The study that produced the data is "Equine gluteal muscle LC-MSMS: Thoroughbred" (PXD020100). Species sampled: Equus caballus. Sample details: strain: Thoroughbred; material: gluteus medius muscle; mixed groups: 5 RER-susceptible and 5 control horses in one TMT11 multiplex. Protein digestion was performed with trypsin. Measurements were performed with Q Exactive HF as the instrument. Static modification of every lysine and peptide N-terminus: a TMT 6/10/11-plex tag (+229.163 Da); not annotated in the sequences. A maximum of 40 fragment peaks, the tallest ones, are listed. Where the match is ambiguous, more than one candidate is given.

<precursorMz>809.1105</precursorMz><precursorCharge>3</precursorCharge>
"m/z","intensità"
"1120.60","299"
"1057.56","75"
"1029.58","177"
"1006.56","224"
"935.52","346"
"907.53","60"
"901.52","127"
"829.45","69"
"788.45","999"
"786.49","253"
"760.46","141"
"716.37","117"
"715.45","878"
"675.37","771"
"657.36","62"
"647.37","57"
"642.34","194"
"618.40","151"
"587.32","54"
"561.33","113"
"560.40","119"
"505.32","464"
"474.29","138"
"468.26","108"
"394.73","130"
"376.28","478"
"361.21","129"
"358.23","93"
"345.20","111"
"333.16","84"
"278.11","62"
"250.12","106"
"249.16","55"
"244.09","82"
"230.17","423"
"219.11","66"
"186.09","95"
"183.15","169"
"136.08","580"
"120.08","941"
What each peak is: y1 +K (376.28), y2 +E (505.32), y3 +I (618.40), y4 +P (715.45), y4^2 (358.23), y5 +A (786.49), y6 +D (901.52), y8 +GA (1029.58), b1 +M (361.21), b2 +L (474.29), b3 +S (561.33), b4 +N (675.37), b5 +L (788.45), b6 +F (935.52), b7 +A (1006.56), b8 +N (1120.60), b4-H2O (657.36), a4 (647.37), a5 (760.46), a6 (907.53), internal AN (186.09), internal FA (219.11), internal GAD (244.09), internal NY-CO (250.12), internal NY (278.11), internal FAN (333.16), imm F (120.08), imm Y (136.08), whole tag (230.17)
Possible peptides:
- MLSNLFANYLGADAPIEK (very strong)
Modifications: only the fixed ones | Precursor mass error: -1.3 ppm | Intensity explained: 87% | Bond coverage: 15 of 17 | Protein match: Myosin-7 (MYH7, Q8MJU9) | Species: Equus caballus | Measured neutral mass: 2424.310 Da | Residues the ladder does not order: Y9-L10, G11-A12
Another precursor seems to contribute: DIEEIIDALK [z=2] - y3 (560.40), b3 (587.32), b4 (716.37), b5 (829.45), b7 (1057.56)